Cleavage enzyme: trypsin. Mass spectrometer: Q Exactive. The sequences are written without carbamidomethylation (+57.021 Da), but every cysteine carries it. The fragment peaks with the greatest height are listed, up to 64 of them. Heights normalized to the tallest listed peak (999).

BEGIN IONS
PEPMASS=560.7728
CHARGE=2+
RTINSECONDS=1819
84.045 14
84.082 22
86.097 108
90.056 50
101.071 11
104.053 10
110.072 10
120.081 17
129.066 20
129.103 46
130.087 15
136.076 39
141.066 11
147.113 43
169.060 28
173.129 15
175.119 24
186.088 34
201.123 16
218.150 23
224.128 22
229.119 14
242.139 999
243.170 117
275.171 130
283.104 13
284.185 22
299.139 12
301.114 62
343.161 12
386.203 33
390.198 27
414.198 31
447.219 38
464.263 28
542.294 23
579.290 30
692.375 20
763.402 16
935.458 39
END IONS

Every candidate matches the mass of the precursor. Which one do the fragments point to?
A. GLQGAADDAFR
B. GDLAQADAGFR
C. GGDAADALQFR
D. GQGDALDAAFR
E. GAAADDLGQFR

It is D, GQGDALDAAFR. Counting the matched b and y ions gives 1 for A, 1 for B, 2 for C, 6 for D and 2 for E.

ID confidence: 95%
What each peak is:
175.12  y1
464.26  y4
579.29  y5
692.38  y6
935.46  y9
186.09  b2
169.06  b2-NH3
84.05  imm. Q-NH3
86.10  imm. L/I
101.07  imm. Q
120.08  imm. F